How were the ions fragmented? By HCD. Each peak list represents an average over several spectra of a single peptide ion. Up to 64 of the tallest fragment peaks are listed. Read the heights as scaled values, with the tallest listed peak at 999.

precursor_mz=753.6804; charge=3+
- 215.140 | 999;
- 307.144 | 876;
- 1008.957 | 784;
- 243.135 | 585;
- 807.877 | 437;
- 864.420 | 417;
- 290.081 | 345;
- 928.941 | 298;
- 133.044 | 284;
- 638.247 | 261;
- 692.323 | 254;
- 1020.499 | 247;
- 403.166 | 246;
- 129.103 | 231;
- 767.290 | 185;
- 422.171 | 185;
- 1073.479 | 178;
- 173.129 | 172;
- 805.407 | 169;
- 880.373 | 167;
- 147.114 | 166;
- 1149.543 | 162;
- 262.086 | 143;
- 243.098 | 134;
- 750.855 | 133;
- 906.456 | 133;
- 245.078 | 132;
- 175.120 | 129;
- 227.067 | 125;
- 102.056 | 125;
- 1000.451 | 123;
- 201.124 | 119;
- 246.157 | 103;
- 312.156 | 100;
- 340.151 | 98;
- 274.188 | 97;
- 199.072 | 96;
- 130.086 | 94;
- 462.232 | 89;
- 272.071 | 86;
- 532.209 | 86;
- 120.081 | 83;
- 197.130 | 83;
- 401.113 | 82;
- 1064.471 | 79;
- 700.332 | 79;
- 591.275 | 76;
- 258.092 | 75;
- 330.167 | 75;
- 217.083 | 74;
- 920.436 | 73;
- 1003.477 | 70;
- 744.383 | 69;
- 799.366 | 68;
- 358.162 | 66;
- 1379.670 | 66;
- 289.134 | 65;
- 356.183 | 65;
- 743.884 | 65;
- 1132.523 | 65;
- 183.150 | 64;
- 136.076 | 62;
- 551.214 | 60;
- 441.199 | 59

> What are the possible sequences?
LEC[Carbamidomethyl]EINTYRSLLESEDC[Carbamidomethyl]K
Certainty: 99%

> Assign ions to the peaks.
102.056 is immonium E; 129.103 is y1-H2O; 130.086 is y1-NH3; 133.044 is immonium C(cam); 136.076 is immonium Y; 147.114 is y1; 173.129 is SL-CO internal; 199.072 is ES-H2O internal; 201.124 is SL internal; 215.140 is a2; 217.083 is ES internal; 227.067 is ED-H2O internal; 243.135 is b2; 245.078 is ED internal; 262.086 is EC[Carbamidomethyl]-CO internal; 272.071 is EC[Carbamidomethyl]-H2O internal; 289.134 is y2-H2O; 290.081 is EC[Carbamidomethyl] internal; 307.144 is y2; 312.156 is LES-H2O internal; 330.167 is LES internal; 403.166 is b3; 422.171 is y3; 532.209 is b4; 551.214 is y4; 638.247 is y5; 700.332 is y11²⁺; 750.855 is y12²⁺; 767.290 is y6; 799.366 is y13-NH3²⁺; 807.877 is y13²⁺; 864.420 is y14²⁺; 880.373 is y7; 920.436 is y15-NH3²⁺; 928.941 is y15²⁺; 1000.451 is y16-NH3²⁺; 1008.957 is y16²⁺; 1064.471 is y17-H2O²⁺; 1073.479 is y17²⁺; 1379.670 is b11

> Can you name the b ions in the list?
b2, b3, b4 and b11.

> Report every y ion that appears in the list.
y1, y2, y3, y4, y5, y6, y7, y11, y12, y13, y14, y15, y16 and y17.